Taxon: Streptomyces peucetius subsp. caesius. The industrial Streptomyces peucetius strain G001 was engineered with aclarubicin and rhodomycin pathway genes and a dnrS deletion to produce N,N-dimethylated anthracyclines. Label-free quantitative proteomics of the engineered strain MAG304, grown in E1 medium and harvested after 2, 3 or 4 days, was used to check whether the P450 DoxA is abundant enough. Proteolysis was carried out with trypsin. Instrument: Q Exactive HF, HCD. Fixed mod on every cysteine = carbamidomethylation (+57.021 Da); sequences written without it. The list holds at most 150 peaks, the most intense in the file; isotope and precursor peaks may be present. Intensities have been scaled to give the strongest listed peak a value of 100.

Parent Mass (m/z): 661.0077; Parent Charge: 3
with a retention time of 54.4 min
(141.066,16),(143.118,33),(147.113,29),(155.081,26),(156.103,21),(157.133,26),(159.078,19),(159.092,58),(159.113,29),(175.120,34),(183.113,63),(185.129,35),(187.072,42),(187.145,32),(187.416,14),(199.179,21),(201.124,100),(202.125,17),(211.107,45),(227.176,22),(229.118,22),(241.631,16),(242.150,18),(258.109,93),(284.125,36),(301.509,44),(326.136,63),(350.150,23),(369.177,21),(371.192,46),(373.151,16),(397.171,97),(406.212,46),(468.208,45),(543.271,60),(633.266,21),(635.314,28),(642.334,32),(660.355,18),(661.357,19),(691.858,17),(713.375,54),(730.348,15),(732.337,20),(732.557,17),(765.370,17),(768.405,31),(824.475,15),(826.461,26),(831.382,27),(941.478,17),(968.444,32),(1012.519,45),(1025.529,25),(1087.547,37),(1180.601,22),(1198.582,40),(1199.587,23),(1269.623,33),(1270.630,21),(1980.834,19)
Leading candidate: EVDAALLAGEADLAVHCVK (99%)
PTMs: only the fixed ones; Monoisotopic mass: 1979.9986 Da; Precursor mass error: +1.3 ppm; Matched intensity: 58%; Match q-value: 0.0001; From protein: Porphobilinogen deaminase (hemC, A0ABY6I6J3); Species: Streptomyces peucetius
Assignments:
* 147.11 = y1
* 157.13 = internal AL-CO
* 185.13 = internal AL
* 187.07 = internal DA
* 199.18 = internal LL-CO
* 201.12 = a2
* 202.13 = a2 iso1
* 211.11 = b2-H2O
* 227.18 = internal LL
* 229.12 = b2
* 242.15 = internal LAG
* 258.11 = internal DAA
* 326.14 = b3-H2O
* 371.19 = internal DAAL
* 397.17 = b4-H2O
* 406.21 = y3
* 468.21 = b5-H2O
* 543.27 = y4
* 635.31 = y12++
* 642.33 = y5
* 691.86 = y13++
* 713.38 = y6
* 826.46 = y7
* 941.48 = y8
* 1012.52 = y9
* 1198.58 = y11
* 1199.59 = y11 iso1
* 1269.62 = y12
* 1270.63 = y12 iso1